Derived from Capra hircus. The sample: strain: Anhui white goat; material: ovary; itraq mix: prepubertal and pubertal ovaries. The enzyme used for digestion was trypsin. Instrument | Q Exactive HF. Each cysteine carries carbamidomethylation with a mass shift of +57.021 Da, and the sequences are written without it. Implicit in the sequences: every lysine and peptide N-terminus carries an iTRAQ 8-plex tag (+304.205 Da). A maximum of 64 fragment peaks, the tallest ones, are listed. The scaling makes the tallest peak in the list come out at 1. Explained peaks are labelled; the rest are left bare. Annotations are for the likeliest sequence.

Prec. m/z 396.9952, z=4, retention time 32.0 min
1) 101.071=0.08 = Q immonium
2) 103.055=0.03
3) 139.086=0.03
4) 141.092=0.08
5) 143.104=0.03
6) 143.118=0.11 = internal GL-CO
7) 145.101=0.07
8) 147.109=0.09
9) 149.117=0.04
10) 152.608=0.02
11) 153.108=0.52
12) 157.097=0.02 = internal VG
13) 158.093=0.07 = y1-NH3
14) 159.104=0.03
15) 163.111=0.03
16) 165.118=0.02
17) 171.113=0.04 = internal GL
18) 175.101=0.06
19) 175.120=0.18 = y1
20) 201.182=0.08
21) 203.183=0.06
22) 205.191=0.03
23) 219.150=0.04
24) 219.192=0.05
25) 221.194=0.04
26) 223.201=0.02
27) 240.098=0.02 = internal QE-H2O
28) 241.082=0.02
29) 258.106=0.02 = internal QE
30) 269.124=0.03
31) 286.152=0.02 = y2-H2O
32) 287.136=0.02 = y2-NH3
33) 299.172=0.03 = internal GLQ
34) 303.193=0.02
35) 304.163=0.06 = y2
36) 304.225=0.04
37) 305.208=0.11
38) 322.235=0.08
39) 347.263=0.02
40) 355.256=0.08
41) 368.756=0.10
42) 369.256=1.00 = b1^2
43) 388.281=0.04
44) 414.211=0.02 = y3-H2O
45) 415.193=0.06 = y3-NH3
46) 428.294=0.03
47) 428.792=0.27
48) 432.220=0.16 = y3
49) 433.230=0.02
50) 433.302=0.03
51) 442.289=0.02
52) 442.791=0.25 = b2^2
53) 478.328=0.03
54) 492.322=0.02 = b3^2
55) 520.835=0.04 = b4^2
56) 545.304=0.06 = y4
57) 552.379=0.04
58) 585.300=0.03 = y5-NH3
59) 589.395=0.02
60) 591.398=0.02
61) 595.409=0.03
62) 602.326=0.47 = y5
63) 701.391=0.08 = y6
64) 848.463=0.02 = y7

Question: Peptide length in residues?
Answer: Its length is 8 residues.

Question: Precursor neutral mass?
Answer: The expression (m/z − 1.00728) × 4 evaluates to 1583.952 Da.

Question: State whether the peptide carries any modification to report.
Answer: Nope.

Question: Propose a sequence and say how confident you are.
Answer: KFVGLQER
P(correct): 99%

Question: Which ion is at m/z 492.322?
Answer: For m/z 492.322, the assignment is b3^2: the first 3 residues (KFV), charge 2+.